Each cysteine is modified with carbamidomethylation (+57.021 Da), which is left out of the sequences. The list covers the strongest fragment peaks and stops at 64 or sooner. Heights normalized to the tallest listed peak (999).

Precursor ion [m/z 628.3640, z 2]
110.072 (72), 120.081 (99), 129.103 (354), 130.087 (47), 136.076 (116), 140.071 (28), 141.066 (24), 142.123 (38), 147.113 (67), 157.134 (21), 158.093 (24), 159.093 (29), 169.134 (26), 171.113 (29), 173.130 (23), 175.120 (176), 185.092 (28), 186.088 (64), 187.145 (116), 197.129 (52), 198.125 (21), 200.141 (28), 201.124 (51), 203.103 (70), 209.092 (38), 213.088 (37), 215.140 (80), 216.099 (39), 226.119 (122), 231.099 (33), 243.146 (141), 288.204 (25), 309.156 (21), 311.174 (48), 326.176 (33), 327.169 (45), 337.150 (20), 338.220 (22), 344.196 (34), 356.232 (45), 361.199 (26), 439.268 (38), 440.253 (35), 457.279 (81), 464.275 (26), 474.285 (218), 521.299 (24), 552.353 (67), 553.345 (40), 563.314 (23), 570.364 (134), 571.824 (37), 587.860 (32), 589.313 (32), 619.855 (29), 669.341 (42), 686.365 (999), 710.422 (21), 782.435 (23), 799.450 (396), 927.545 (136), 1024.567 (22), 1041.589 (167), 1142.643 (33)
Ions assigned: [(175.120, "y1"), (361.199, "y2"), (474.285, "y3"), (589.313, "y4"), (686.365, "y5"), (799.450, "y6"), (927.545, "y7"), (464.275, "y7++"), (1041.589, "y8"), (521.299, "y8++"), (1142.643, "y9"), (571.824, "y9++"), (215.140, "b2"), (457.279, "b4"), (570.364, "b5"), (158.093, "y1-NH3"), (669.341, "y5-NH3"), (1024.567, "y8-NH3"), (563.314, "y9-NH3++"), (197.129, "b2-H2O"), (311.174, "b3-H2O"), (439.268, "b4-H2O"), (440.253, "b4-NH3"), (552.353, "b5-H2O"), (187.145, "a2"), (619.855, "parent-NH3++"), (185.092, "internal PD-CO"), (213.088, "internal PD"), (216.099, "internal TN"), (243.146, "internal NK"), (344.196, "internal TNK"), (356.232, "internal NKL"), (159.093, "imm. W")]
Candidate: LTNKLPDLWR
Est. probability: 99%
Other possibilities: none close
Modified residues: none
Calculated monoisotopic mass: 1254.7085 Da
Matched intensity: 67%
Backbone bonds with an ion: 9 of 9
Protein match: Laminin subunit alpha-3 (LAMA3, Q16787)
Location: 2342-2351
Species: Homo sapiens
Order not shown by the fragments: none

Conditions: Sample source (organism): Homo sapiens. The protease used was trypsin. MS instrument: Q Exactive HF.